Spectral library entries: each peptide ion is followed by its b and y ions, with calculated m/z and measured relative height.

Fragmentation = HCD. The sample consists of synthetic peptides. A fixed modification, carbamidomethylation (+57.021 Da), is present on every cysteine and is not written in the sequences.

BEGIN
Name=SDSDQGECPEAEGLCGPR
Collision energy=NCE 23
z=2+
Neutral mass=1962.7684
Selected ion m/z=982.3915
|m/z|Intensity (%)|label|
|:---|:---|:---|
|329.193|12|y3|
|489.224|11|y4|
|533.184|23|b5|
|659.329|36|y6|
|719.248|26|b7|
|780.333|21|y14^2+|
|788.372|24|y7|
|859.409|27|y8|
|879.279|45|b8|
|881.362|25|y16^2+|
|1085.504|100|y10|
|1105.374|8|b10|
|1245.535|44|y11|
|1305.454|21|b12|
|1431.599|20|y13|
END

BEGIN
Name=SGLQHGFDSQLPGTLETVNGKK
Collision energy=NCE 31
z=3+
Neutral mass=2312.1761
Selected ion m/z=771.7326
|m/z|Intensity (%)|label|
|:---|:---|:---|
|147.113|15|y1|
|258.145|5|b3|
|332.229|4|y3|
|386.203|3|b4|
|421.693|9|b8^2+|
|446.272|9|y4|
|465.209|11|b9^2+|
|495.285|6|y9^2+|
|523.262|9|b5|
|529.239|23|b10^2+|
|545.341|4|y5|
|572.322|97|y11^2+|
|580.284|5|b6|
|585.781|4|b11^2+|
|628.864|8|y12^2+|
|646.388|15|y6|
|727.352|9|b7|
|775.431|26|y7|
|842.379|20|b8|
|888.515|13|y8|
|929.411|12|b9|
|989.563|10|y9|
|1046.584|20|y10|
|1057.470|51|b10|
|1143.637|100|y11|
|1170.554|43|b11|
|1256.721|4|y12|
END

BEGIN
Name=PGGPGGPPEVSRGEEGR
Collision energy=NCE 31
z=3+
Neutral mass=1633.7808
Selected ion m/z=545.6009
|m/z|Intensity (%)|label|
|:---|:---|:---|
|155.081|28|b2|
|175.119|6|y1|
|212.103|27|b3|
|232.140|11|y2|
|309.156|3|b4|
|361.183|3|y3|
|366.177|7|b5|
|423.199|11|b6|
|445.228|8|y8^2+|
|520.251|5|b7|
|547.247|2|y5|
|558.276|10|y10^2+|
|606.802|44|y11^2+|
|635.313|26|y12^2+|
|663.823|43|y13^2+|
|702.331|3|b15^2+|
|712.350|50|y14^2+|
|740.861|53|y15^2+|
|746.347|5|b9|
|769.371|100|y16^2+|
END

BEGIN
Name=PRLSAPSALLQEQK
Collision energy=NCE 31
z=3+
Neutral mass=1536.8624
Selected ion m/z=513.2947
|m/z|Intensity (%)|label|
|:---|:---|:---|
|147.113|10|y1|
|227.642|1|b4^2+|
|254.161|4|b2|
|263.161|2|b5^2+|
|275.171|17|y2|
|311.687|19|b6^2+|
|323.182|10|y5^2+|
|355.203|11|b7^2+|
|367.245|1|b3|
|379.724|6|y6^2+|
|390.722|22|b8^2+|
|404.214|16|y3|
|447.264|9|b9^2+|
|454.277|6|b4|
|503.806|2|b10^2+|
|507.285|14|y9^2+|
|525.314|79|b5|
|532.273|50|y4|
|632.356|2|b12^2+|
|645.357|100|y5|
|709.399|25|b7|
|758.441|40|y6|
|780.436|92|b8|
|829.478|19|y7|
|893.520|34|b9|
|916.510|16|y8|
|1006.604|4|b10|
|1013.563|1|y9|
END

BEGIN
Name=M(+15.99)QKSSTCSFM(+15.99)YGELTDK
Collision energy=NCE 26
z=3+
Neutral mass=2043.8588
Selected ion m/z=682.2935
|m/z|Intensity (%)|label|
|:---|:---|:---|
|147.113|24|y1|
|262.140|13|y2|
|276.101|10|b2|
|363.187|22|y3|
|404.196|4|b3|
|463.689|14|b8^2+|
|476.271|17|y4|
|486.721|20|y8^2+|
|491.228|9|b4|
|537.223|18|b9^2+|
|560.255|17|y9^2+|
|605.314|13|y5|
|610.741|21|b10^2+|
|662.336|81|y6|
|679.308|16|b6|
|683.786|5|y11^2+|
|785.305|8|b13^2+|
|825.399|100|y7|
|839.339|15|b7|
|885.390|10|y15^2+|
|926.371|22|b8|
|949.419|5|y16^2+|
|972.434|67|y8|
|1073.439|13|b9|
|1119.503|20|y9|
|1206.535|14|y10|
END